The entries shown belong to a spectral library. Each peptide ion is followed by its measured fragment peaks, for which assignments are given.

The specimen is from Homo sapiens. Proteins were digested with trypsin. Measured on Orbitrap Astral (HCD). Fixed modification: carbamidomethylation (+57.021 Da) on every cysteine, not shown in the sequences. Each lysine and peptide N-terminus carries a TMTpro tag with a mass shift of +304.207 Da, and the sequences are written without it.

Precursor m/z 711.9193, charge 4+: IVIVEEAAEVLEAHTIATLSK
110.070	8	immonium H
157.134	7	?
173.093	9	?
181.097	18	?
201.085	16	?
210.121	8	?
233.180	9	?
259.093	12	?
305.214	8	whole tag
316.708	8	?
337.212	13	?
358.166	7	?
365.270	8	?
371.070	12	?
381.721	11	?
383.154	10	?
404.177	17	?
418.298	23	b1
430.289	8	?
434.299	9	y1-NH3
443.195	10	?
451.317	29	y1
462.242	8	?
476.261	12	?
494.301	26	?
517.367	42	b2
529.825	42	?
538.352	51	y2
548.340	8	?
565.341	16	?
595.304	10	?
630.449	100	b3
652.358	14	?
655.859	11	?
665.356	8	?
677.434	8	?
682.356	8	?
717.426	20	?
727.078	10	?
729.517	32	b4
735.431	21	y11-H2O 2+
736.384	18	?
752.484	23	y4
764.096	13	?
785.422	11	?
801.462	10	?
811.177	25	?
823.522	7	y5
838.953	11	?
841.428	9	?
858.557	12	b5
861.495	8	?
890.509	14	?
924.496	9	?
932.028	9	?
946.532	31	?
1080.097	10	?
1088.617	12	b18-H2O 2+
1156.695	8	y8-H2O
1175.703	9	?
1231.717	9	?
1258.725	11	b9
1435.495	12	?
1531.817	7	?
Estimated confidence: 99%

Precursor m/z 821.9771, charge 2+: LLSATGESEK
110.071	36	?
112.087	13	?
159.091	26	?
173.149	19	?
201.104	13	?
203.141	16	?
230.170	44	?
232.178	20	?
249.100	17	?
254.158	14	?
258.106	15	?
273.121	13	?
278.680	14	?
285.133	16	?
305.215	20	whole tag
323.223	52	?
336.204	14	?
350.260	18	?
389.730	16	?
416.149	17	?
418.300	100	b1
419.255	24	?
449.174	13	?
509.142	15	?
526.311	16	?
560.848	25	?
561.247	14	?
580.369	17	y2
610.240	14	?
613.787	23	?
618.414	47	b3
639.295	15	?
654.372	20	?
664.436	15	?
667.396	73	y3
693.246	31	?
697.348	25	?
729.339	16	?
741.380	17	?
783.379	15	?
836.791	29	?
853.455	25	y5
862.937	19	?
886.549	19	?
931.055	19	?
958.869	37	?
959.203	36	?
968.495	13	?
969.422	22	?
973.927	30	?
1029.865	30	?
1094.642	14	?
1108.410	14	?
1137.573	33	?
1202.642	16	?
1231.460	24	?
1282.288	32	?
1296.511	17	?
1391.735	31	?
1423.769	18	?
1481.815	16	?
1487.829	26	?
1488.821	27	?
1516.650	14	?
Estimated confidence: 98%